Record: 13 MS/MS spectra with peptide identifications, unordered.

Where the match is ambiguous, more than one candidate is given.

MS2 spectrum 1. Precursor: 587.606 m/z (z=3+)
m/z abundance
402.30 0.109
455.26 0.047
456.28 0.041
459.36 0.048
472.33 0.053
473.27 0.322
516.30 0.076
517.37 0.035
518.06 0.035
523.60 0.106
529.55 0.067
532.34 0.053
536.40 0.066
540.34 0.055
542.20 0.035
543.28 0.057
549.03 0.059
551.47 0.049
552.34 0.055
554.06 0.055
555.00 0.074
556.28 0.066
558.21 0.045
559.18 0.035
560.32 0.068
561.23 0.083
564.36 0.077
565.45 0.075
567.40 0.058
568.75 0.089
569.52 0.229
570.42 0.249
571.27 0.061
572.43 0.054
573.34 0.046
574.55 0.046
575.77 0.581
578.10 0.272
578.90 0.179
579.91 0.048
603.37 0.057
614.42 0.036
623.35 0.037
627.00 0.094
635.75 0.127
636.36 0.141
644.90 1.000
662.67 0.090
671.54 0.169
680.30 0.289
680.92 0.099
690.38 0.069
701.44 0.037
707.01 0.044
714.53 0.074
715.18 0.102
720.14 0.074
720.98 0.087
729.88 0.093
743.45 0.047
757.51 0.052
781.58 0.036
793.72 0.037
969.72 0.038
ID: SSQVAPQDNGSSSGPTNK - 99%
Cleavages seen: 8 of 17
Species: Magallana gigas
Measured neutral mass: 1759.796 Da
Fragment ions: 459.36 y4; 516.30 y5; 603.37 y6; 690.38 y7; 644.90 y13^2; 729.88 y15^2; 402.30 b4; 473.27 b5; 570.42 b6; 671.54 y14-H2O^2; 720.98 y15-H2O^2; 680.30 y14^2 or b7-H2O; 517.37 y5 13C; 571.27 b6 13C

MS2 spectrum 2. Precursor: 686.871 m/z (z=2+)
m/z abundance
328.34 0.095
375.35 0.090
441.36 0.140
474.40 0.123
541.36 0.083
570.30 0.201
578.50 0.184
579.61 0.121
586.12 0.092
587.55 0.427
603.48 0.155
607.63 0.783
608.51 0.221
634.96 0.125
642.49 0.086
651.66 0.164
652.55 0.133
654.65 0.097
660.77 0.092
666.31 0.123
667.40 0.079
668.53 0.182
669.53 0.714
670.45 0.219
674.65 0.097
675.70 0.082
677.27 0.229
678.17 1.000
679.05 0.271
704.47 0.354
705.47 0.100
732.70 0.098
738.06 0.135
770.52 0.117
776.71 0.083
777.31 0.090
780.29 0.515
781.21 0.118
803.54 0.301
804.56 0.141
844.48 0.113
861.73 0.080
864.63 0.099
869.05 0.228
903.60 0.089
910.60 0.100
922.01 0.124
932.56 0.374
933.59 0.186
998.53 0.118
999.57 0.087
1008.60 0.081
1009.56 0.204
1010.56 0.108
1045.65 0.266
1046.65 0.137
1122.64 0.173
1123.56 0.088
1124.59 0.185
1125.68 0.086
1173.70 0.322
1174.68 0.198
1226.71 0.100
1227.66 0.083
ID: AQQLEVTEVEVK - 99%
Cleavages seen: 10 of 11
Measured neutral mass: 1371.727 Da
Fragment ions: 375.35 y3; 474.40 y4; 603.48 y5; 704.47 y6; 803.54 y7; 932.56 y8; 1045.65 y9; 1173.70 y10; 587.55 y10^2; 651.66 y11^2; 328.34 b3; 441.36 b4; 570.30 b5; 669.53 b6; 770.52 b7; 998.53 b9; 1226.71 b11; 678.17 precursor-H2O^2; 670.45 b6 13C; 705.47 y6 13C; 804.56 y7 13C; 933.59 y8 13C; 999.57 b9 13C; 1046.65 y9 13C; 1174.68 y10 13C; 1227.66 b11 13C

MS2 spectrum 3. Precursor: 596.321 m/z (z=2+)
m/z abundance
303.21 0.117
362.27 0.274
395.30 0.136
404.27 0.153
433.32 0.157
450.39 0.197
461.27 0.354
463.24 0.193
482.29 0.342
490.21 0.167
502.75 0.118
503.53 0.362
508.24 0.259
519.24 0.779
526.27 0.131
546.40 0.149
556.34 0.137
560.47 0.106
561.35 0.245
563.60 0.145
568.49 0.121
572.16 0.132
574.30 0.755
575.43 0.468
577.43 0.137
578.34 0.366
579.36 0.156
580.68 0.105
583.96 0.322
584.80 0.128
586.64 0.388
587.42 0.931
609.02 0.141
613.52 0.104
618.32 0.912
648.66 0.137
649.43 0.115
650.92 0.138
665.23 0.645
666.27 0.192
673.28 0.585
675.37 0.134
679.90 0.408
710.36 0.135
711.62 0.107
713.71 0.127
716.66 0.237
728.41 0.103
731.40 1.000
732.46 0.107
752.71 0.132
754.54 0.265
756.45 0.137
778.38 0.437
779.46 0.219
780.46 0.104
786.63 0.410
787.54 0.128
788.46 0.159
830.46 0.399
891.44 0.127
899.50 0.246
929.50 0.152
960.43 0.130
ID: FDVVLVDTAGR - 99%
Cleavages seen: 8 of 10
Measured neutral mass: 1190.627 Da
Fragment ions: 303.21 y3; 404.27 y4; 519.24 y5; 618.32 y6; 731.40 y7; 830.46 y8; 929.50 y9; 362.27 b3; 461.27 b4; 574.30 b5; 673.28 b6; 788.46 b7; 960.43 b9; 556.34 b5-H2O; 433.32 a4; 587.42 precursor-H2O^2; 732.46 y7 13C

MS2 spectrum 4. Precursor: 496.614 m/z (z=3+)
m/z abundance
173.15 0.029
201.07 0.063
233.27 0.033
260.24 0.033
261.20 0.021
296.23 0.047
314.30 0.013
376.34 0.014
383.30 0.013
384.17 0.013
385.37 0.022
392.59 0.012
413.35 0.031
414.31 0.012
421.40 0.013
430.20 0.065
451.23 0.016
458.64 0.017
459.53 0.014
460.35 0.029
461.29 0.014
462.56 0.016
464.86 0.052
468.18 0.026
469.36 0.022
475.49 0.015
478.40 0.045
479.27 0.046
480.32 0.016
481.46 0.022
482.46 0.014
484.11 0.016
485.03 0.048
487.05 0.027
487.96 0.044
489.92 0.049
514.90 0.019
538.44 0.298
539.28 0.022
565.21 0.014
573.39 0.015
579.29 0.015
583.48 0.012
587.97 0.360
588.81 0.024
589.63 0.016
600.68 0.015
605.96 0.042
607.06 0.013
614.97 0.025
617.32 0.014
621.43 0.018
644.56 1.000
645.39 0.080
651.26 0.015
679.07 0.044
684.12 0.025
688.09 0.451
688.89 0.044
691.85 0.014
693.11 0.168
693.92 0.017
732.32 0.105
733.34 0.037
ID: LSLVFSHMLAELK - 99%
Cleavages seen: 7 of 12
Measured neutral mass: 1486.820 Da
Fragment ions: 260.24 y2; 460.35 y4; 464.86 y8^2; 538.44 y9^2; 587.97 y10^2; 644.56 y11^2; 688.09 y12^2; 201.07 b2; 413.35 b4; 614.97 b11^2; 296.23 b3-H2O; 173.15 a2; 414.31 b4 13C

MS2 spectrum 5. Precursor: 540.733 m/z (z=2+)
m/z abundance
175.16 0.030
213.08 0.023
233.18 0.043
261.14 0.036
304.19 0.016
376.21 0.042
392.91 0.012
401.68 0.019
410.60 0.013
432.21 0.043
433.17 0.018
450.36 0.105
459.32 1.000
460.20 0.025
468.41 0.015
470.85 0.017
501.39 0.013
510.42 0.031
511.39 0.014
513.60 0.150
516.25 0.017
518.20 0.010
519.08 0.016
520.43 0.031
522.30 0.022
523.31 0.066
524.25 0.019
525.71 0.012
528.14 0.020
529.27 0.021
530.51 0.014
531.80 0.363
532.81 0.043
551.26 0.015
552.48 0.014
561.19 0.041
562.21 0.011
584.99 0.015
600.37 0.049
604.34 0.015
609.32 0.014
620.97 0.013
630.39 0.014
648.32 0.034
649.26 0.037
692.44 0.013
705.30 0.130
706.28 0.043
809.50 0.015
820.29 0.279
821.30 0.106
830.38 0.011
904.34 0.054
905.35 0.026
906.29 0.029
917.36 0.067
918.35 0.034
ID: YPDGSEQER - 99%
Cleavages seen: 7 of 8
Measured neutral mass: 1079.451 Da
Fragment ions: 175.16 y1; 432.21 y3; 561.19 y4; 648.32 y5; 705.30 y6; 820.29 y7; 917.36 y8; 459.32 y8^2; 261.14 b2; 376.21 b3; 649.26 b6; 906.29 b8; 450.36 y8-H2O^2; 233.18 a2; 531.80 precursor-H2O^2; 562.21 y4 13C; 706.28 y6 13C; 821.30 y7 13C; 918.35 y8 13C

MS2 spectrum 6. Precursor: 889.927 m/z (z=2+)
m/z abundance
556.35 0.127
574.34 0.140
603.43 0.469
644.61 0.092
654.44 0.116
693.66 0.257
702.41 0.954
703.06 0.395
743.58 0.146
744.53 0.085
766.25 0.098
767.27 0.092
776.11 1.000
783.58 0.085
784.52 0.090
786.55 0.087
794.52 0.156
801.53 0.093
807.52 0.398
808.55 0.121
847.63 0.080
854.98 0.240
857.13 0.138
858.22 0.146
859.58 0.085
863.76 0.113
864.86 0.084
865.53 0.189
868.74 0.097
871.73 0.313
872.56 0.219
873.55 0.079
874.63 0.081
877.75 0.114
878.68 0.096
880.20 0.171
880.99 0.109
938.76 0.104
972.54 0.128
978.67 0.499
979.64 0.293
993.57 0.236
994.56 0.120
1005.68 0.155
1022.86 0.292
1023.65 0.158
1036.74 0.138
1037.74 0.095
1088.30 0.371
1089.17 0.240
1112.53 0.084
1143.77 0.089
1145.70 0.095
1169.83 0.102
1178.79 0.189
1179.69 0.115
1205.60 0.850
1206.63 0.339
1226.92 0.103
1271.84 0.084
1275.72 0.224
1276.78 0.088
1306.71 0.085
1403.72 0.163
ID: LDFPTPDWPM[+15.9949]ATFPK - 90%
Cleavages seen: 6 of 14
Measured neutral mass: 1777.839 Da
Fragment ions: 807.52 y7; 993.57 y8; 1205.60 y10; 603.43 y10^2; 1306.71 y11; 1403.72 y12; 702.41 y12^2; 776.11 y13^2; 574.34 b5; 786.55 b7; 972.54 b8; 556.35 b5-H2O; 808.55 y7 13C; 994.56 y8 13C; 1206.63 y10 13C

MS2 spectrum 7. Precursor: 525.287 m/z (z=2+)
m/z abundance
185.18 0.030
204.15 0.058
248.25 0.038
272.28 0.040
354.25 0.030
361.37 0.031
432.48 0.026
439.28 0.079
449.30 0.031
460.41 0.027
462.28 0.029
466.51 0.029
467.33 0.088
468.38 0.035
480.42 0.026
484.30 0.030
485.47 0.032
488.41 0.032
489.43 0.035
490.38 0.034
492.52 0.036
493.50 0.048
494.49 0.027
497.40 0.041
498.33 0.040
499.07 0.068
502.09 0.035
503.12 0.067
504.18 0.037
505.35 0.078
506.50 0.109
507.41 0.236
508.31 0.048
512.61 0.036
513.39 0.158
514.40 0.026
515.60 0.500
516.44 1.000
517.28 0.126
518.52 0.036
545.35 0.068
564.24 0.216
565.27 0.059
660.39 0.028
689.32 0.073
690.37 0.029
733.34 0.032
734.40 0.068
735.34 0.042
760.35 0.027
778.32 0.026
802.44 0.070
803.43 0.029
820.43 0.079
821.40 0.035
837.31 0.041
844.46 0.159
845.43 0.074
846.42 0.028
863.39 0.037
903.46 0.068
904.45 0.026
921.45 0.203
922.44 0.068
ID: KTC[+57.0215]DALLTK - 99%
Cleavages seen: 6 of 8
Measured neutral mass: 1048.559 Da
Fragment ions: 248.25 y2; 361.37 y3; 545.35 y5; 660.39 y6; 820.43 y7; 921.45 y8; 505.35 b4; 689.32 b6; 516.44 precursor-H2O^2; 690.37 b6 13C; 821.40 y7 13C; 922.44 y8 13C

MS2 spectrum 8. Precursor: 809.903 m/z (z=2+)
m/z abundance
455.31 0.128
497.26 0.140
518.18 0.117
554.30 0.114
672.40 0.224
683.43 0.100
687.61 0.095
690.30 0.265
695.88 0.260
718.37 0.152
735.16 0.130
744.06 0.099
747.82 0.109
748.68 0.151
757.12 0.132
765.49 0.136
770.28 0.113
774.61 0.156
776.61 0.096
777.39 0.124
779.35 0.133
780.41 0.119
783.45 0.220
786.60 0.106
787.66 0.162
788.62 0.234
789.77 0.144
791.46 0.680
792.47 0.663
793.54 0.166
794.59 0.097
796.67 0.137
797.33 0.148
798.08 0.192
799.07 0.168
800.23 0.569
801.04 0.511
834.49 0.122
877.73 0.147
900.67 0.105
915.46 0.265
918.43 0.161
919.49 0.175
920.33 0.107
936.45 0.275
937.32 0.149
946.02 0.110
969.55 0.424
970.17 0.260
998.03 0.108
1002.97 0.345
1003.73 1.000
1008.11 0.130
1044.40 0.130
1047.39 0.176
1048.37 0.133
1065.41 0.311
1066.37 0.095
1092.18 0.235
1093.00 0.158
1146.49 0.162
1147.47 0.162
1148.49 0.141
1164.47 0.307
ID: VELIVENSDNMEVK - 90%
Cleavages seen: 5 of 13
Measured neutral mass: 1617.791 Da
Fragment ions: 735.16 y6; 936.45 y8; 1065.41 y9; 1164.47 y10; 455.31 b4; 554.30 b5; 683.43 b6; 797.33 b7; 779.35 b7-H2O; 937.32 y8 13C; 1066.37 y9 13C

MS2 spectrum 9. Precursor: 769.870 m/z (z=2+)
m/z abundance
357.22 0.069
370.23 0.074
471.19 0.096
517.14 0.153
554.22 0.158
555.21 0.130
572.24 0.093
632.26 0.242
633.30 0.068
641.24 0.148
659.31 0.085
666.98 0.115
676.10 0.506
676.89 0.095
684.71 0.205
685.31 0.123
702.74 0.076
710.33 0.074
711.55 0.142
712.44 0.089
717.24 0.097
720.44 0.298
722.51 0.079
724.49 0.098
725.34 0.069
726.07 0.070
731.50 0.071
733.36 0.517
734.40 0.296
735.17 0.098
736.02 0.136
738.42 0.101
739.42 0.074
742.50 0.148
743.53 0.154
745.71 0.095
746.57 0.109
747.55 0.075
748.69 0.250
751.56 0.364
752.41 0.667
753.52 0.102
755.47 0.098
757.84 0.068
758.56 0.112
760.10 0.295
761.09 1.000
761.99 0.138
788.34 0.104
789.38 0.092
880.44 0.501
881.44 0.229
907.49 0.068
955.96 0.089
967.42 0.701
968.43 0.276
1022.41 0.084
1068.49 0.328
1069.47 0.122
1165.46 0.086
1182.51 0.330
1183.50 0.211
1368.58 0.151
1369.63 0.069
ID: VAGENTSFTDEQLK - 99%
Cleavages seen: 9 of 13
Species: Magallana gigas
Measured neutral mass: 1537.725 Da
Fragment ions: 517.14 y4; 632.26 y5; 733.36 y6; 880.44 y7; 967.42 y8; 1068.49 y9; 1182.51 y10; 1368.58 y12; 684.71 y12^2; 720.44 y13^2; 357.22 b4; 471.19 b5; 572.24 b6; 659.31 b7; 907.49 b9; 1022.41 b10; 370.23 y3-H2O; 1165.46 y10-NH3; 554.22 b6-H2O; 641.24 b7-H2O; 788.34 b8-H2O; 761.09 precursor-H2O^2; 633.30 y5 13C; 734.40 y6 13C; 881.44 y7 13C; 968.43 y8 13C; 1069.47 y9 13C; 1183.50 y10 13C; 1369.63 y12 13C

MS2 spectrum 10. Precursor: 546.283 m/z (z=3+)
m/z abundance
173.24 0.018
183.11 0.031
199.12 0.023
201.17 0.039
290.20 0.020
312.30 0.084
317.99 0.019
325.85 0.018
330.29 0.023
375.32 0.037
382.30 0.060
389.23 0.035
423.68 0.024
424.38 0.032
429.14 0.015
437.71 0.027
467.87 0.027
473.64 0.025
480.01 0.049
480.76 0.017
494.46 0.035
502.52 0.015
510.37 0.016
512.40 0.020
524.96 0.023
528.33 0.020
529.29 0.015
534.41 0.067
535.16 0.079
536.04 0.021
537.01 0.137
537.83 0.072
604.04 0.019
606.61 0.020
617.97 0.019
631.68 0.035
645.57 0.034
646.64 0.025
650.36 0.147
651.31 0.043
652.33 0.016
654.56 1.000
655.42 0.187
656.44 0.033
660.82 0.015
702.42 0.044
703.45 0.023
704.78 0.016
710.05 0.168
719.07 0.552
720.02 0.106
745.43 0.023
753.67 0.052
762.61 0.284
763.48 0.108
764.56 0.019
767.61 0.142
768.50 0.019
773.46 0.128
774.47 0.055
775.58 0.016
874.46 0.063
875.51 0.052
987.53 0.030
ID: LSEPYKGVIDC[+57.0215]TVR - 99%
Cleavages seen: 6 of 13
Measured neutral mass: 1635.827 Da
Fragment ions: 375.32 y3; 650.36 y5; 382.30 y6^2; 654.56 y11^2; 719.07 y12^2; 762.61 y13^2; 201.17 b2; 330.29 b3; 874.46 b8; 437.71 b8^2; 987.53 b9; 494.46 b9^2; 745.43 y6-H2O; 710.05 y12-H2O^2; 183.11 b2-H2O; 312.30 b3-H2O; 651.31 y5 13C

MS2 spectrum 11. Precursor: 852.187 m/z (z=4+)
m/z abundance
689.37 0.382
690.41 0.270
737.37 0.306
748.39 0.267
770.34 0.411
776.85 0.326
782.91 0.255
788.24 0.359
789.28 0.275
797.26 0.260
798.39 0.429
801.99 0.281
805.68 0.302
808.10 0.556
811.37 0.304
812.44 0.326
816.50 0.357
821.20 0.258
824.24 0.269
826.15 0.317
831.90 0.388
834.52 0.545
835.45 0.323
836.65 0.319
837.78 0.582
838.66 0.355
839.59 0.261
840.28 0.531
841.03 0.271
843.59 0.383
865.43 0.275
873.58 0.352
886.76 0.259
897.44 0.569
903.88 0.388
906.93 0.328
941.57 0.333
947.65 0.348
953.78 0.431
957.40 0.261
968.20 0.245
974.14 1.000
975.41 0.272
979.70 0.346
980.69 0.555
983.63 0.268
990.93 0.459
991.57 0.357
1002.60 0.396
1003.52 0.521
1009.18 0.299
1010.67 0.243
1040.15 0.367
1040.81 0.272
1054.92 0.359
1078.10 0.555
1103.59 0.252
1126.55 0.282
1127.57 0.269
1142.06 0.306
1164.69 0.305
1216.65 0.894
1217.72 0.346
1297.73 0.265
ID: EIIDEVLPDVPVVMLEETSHSVWVNSEALR - 90%
Cleavages seen: 7 of 29
Species: Magallana gigas
Measured neutral mass: 3404.719 Da
Fragment ions: 689.37 y6; 788.24 y7; 1142.06 y20^2; 865.43 y23^3; 812.44 b7; 831.90 b15^2; 1054.92 b19^2; 1216.65 b22^2; 957.40 y8-NH3; 1297.73 y23^2 or y11

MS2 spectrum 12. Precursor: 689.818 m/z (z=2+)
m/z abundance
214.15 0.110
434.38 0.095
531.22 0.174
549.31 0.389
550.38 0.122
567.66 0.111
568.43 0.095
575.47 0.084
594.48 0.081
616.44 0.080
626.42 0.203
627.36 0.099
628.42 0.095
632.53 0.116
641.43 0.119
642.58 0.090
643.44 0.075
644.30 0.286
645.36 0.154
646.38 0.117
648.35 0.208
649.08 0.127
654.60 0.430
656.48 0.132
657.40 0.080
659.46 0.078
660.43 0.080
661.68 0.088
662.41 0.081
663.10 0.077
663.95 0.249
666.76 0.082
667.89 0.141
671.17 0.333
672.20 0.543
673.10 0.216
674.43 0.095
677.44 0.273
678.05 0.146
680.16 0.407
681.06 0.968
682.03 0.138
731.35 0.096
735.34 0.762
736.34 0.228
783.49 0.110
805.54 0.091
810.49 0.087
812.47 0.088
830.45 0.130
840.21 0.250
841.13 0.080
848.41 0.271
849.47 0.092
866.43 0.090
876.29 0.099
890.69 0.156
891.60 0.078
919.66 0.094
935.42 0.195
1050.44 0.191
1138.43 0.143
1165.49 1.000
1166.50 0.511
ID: NVDDSLSVDEASK - 99%
Cleavages seen: 7 of 12
Species: Magallana gigas
Measured neutral mass: 1377.621 Da
Fragment ions: 549.31 y5; 648.35 y6; 735.34 y7; 848.41 y8; 935.42 y9; 1050.44 y10; 1165.49 y11; 214.15 b2; 531.22 b5; 644.30 b6; 731.35 b7; 830.45 b8 or y8-H2O; 681.06 precursor-H2O^2; 550.38 y5 13C; 645.36 b6 13C; 736.34 y7 13C; 849.47 y8 13C; 1166.50 y11 13C

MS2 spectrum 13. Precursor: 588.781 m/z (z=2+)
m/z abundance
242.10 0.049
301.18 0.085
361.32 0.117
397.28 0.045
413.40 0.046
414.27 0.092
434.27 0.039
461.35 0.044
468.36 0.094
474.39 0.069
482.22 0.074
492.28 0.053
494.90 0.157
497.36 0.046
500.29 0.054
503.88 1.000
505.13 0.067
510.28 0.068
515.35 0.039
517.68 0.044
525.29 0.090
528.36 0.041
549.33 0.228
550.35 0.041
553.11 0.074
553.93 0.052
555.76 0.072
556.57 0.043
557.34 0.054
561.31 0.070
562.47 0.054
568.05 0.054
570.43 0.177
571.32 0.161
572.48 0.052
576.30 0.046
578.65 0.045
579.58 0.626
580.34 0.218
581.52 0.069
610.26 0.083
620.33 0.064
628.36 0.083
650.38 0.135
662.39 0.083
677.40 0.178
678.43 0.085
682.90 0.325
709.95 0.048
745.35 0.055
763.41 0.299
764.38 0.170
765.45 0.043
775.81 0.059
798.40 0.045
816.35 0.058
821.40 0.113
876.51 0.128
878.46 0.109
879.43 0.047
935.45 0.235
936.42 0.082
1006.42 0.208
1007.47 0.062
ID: AVAGGGSGAGMWR - 99%
Cleavages seen: 10 of 12
Measured neutral mass: 1175.547 Da
Fragment ions: 361.32 y2; 492.28 y3; 549.33 y4; 620.33 y5; 677.40 y6; 764.38 y7; 821.40 y8; 878.46 y9; 935.45 y10; 468.36 y10^2; 1006.42 y11; 503.88 y11^2; 242.10 b3; 413.40 b6; 500.29 b7; 557.34 b8; 628.36 b9; 816.35 b11; 494.90 y11-H2O^2; 482.22 b7-H2O; 610.26 b9-H2O; 798.40 b11-H2O; 579.58 precursor-H2O^2; 550.35 y4 13C; 678.43 y6 13C; 765.45 y7 13C; 879.43 y9 13C; 936.42 y10 13C; 1007.47 y11 13C

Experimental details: Organism(s): Magallana gigas. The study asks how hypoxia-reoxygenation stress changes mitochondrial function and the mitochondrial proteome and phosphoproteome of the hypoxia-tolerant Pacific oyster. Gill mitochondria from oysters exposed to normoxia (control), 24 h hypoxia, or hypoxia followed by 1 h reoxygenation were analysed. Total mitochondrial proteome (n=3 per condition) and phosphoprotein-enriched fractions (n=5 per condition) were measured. Digestion of the proteins employed trypsin. MS2 resolution: low (0.5 m/z tolerance).